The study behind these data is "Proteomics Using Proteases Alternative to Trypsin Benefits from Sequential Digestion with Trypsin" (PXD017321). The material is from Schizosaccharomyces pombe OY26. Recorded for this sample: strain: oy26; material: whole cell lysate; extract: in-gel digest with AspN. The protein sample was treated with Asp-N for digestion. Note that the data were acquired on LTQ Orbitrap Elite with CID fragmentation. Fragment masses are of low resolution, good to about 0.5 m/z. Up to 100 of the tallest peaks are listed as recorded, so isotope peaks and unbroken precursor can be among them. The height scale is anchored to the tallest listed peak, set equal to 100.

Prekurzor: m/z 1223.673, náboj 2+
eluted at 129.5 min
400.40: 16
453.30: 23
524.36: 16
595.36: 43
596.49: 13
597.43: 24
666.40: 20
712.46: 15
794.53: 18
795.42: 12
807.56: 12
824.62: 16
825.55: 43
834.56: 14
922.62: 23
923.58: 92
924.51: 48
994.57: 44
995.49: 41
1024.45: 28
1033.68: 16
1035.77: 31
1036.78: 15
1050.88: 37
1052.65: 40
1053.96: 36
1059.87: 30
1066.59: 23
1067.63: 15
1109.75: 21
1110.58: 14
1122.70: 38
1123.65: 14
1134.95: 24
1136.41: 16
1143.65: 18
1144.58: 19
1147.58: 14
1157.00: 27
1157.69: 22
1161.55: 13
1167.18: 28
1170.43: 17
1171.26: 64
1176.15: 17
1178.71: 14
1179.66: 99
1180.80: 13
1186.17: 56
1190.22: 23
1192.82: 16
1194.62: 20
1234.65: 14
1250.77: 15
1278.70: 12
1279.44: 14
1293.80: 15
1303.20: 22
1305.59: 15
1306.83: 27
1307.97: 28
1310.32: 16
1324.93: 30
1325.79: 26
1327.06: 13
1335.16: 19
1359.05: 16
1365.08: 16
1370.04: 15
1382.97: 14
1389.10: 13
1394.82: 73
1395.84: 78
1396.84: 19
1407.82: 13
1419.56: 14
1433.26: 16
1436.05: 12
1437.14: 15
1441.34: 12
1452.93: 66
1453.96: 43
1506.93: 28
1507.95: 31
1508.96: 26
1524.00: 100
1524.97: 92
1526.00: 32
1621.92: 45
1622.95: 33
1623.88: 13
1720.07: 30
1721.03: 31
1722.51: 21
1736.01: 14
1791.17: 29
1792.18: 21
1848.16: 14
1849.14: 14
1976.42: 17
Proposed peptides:
1. DLKELLLNIGSGAGAAPVAGGAAAPAAA [high, 99%]
PTMs: none
Elemental formula: C107H180N30O35
Monoisotopic mass: 2445.3227 Da
Explained intensity: 51%
Bond coverage: 13 of 27
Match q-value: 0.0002
Source protein: Large ribosomal subunit protein P1A (rpp101, P17476)
Measured neutral mass: 2445.331 Da
Residues the ladder does not order: D1-L6, G12-A13, G14-A15, P17-V18, G20-A23, P25-A28
Ion assignments: y5 at 400.40, y12 at 923.58, y13 at 994.57, y15 at 1122.70, y17 at 1250.77, y19 at 1394.82, y20 at 1507.95, y21 at 1621.92, b6 at 712.46, b7 at 825.55, b9 at 1052.65, b10 at 1109.75, b13 at 1324.93, b15 at 1452.93, b16 at 1524.00, b18 at 1720.07, b19 at 1791.17, b24++ at 1059.87, y6-H2O at 453.30, y7-H2O at 524.36, b7-H2O at 807.56, b8-NH3 at 922.62, b9-NH3 at 1035.77, b11-H2O at 1178.71, b13-H2O at 1306.83, b16-NH3 at 1506.93, b20 or y23 at 1848.16, y12 13C at 924.51, b9-NH3 13C at 1036.78, b10 13C at 1110.58, y15 13C at 1123.65, b13 13C at 1325.79, y19 13C at 1395.84, b15 13C at 1453.96, y20 13C at 1508.96, b16 13C at 1524.97, y21 13C at 1622.95, b18 13C at 1721.03, b19 13C at 1792.18